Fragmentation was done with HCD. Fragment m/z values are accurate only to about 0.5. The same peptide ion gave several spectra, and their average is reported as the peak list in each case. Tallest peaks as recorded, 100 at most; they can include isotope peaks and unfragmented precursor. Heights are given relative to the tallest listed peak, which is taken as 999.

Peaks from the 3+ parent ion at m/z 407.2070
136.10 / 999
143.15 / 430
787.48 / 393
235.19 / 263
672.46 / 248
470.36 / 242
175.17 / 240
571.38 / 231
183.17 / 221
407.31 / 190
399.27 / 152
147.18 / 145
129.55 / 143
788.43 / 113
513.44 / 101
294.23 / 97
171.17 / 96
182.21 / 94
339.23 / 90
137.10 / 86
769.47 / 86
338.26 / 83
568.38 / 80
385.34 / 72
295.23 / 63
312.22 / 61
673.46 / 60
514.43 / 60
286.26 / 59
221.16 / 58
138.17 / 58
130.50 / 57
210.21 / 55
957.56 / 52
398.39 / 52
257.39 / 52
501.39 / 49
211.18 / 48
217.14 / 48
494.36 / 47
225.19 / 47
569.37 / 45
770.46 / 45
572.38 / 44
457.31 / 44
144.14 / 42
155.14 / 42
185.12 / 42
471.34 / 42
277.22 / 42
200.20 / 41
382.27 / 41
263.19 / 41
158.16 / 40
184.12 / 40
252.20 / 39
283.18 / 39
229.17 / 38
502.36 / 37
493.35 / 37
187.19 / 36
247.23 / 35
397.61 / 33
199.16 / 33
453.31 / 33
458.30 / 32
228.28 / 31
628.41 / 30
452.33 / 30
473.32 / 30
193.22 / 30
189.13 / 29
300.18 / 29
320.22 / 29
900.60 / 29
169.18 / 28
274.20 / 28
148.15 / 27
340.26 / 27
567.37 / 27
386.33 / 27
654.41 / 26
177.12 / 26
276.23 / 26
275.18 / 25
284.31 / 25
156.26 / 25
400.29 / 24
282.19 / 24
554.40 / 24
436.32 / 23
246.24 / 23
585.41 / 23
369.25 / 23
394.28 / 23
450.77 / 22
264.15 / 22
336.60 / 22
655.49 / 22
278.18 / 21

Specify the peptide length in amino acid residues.
11 amino acid residues.

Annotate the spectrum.
136.10	immonium Y
175.17	y_1
235.19	a_2
263.19	b_2
286.26	y_5++
294.23	y_2-H2O
312.22	y_2
320.22	b_3
394.28	y_7++
399.27	y_3
400.29	y_3 13C
452.33	y_4-H2O
470.36	y_4
471.34	y_4 13C
571.38	y_5
572.38	y_5 13C
672.46	y_6
673.46	y_6 13C
769.47	y_7-H2O
787.48	y_7
788.43	y_7 13C
900.60	y_8
957.56	y_9

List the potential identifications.
VYGIDTTASHR (99%)

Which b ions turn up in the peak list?
b2 and b3.